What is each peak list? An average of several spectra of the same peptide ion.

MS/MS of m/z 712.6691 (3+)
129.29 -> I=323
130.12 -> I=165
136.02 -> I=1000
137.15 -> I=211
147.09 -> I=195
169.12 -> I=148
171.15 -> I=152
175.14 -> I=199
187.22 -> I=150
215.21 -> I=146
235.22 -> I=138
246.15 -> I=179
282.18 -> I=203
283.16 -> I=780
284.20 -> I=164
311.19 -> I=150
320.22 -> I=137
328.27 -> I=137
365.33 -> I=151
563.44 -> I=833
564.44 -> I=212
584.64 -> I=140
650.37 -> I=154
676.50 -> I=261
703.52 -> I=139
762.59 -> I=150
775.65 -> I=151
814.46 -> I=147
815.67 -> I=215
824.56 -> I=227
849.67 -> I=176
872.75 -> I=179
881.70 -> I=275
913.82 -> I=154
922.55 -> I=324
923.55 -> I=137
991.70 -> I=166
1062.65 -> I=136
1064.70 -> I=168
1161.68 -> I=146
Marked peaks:
y1-H2O: 129.29
immonium Y: 136.02
y1: 147.09
y5++: 282.18
a2: 283.16
b2: 311.19
y3: 365.33
y5: 563.44
y5 13C: 564.44
y6: 676.50
y7: 775.65
y16++: 913.82
y8: 922.55
y8 13C: 923.55
y10: 1064.70
Shortlist:
1) FYNSEM(ox)HM(ox)AAFVLPTFAK (good, 90%)
Molecular formula: C99H142N22O27S2
Theoretical neutral mass: 2134.9856 Da
Explained intensity: 55%

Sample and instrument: Biological source: Zea mays. Fragmentation used: HCD. Fragment tolerance: 0.5 m/z.